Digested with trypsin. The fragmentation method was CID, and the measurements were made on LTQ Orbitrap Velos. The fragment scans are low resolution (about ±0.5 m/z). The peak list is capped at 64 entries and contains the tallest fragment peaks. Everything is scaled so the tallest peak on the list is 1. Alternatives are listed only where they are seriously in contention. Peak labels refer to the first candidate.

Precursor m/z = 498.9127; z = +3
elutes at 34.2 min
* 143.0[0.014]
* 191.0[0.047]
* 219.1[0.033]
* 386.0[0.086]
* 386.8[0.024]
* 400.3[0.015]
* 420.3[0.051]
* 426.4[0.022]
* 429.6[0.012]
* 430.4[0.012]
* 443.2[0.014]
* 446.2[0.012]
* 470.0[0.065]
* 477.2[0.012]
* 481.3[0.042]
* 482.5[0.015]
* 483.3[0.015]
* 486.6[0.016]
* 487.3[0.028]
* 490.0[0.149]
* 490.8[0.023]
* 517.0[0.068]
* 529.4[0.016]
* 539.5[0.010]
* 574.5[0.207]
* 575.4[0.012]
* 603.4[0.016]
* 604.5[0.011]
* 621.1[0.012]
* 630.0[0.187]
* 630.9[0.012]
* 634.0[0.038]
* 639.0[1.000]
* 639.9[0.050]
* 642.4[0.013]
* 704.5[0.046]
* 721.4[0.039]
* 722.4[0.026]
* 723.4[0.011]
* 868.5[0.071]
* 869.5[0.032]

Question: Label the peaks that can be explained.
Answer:
- 191.0: a2+
- 219.1: b2+
- 386.0: y6++
- 426.4: y10+++
- 470.0: y11+++
- 517.0: y8++
- 574.5: y9++
- 630.0: y10-H2O++
- 639.0: y10++
- 704.5: y11++
- 868.5: y7-NH3+
- 869.5: y7-NH3+ 13C

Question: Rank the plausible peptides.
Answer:
* SMEDFDKLEKPR, very high, 99%